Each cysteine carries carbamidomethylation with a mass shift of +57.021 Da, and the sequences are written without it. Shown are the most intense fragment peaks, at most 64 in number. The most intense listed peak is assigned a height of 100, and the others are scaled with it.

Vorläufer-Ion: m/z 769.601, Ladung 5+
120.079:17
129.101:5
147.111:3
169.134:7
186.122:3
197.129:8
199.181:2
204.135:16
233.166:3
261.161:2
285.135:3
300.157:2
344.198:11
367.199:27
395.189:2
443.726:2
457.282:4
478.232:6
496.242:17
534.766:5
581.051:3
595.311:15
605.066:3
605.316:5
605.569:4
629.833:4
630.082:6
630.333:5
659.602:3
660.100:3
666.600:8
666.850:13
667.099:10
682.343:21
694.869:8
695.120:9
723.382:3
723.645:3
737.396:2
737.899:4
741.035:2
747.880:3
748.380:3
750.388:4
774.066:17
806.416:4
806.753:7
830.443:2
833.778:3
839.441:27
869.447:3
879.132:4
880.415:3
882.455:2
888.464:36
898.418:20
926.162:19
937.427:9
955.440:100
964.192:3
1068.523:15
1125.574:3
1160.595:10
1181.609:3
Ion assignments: y1 = 147.11, y2 = 204.14, y3 = 367.20, y4 = 496.24, y5 = 595.31, y6 = 682.34, y8 = 898.42, y9 = 955.44, y10 = 1068.52, y10++ = 534.77, y11 = 1181.61, b2 = 285.14, b7++ = 443.73, b12++ = 747.88, b14++ = 869.45, b19+++ = 750.39, b20++ = 1160.60, b20+++ = 774.07, b21+++ = 806.42, b22+++ = 839.44, b23+++ = 888.46, b24+++ = 926.16, y4-H2O = 478.23, y8-H2O = 880.42, y9-H2O = 937.43, b3-H2O = 395.19, PV-CO internal = 169.13, PV internal = 197.13, IF-CO internal = 233.17, IF internal = 261.16, LGE internal = 300.16, PVF internal = 344.20, PVFL internal = 457.28, Imm-F = 120.08, b12++ isotope = 748.38, b21+++ isotope = 806.75
Peptide matches:
- HFQHHAKPNIFHKDPDVTVAPVFLLGESSVEYGK, firm, 99%
Modified residues: none; Calculated monoisotopic mass: 3842.9533 Da; Matched intensity: 79%; Bonds covered: 18 of 33; Protein's organism: Homo sapiens; Observed mass: 3842.969 Da; Residues the ladder does not order: H1-F2, Q3-K7, P8-H12, K13-D14, P15-V19, E27-S28

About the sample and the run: This one is from Homo sapiens. The digesting enzyme was trypsin. Precursor fragmentation: HCD.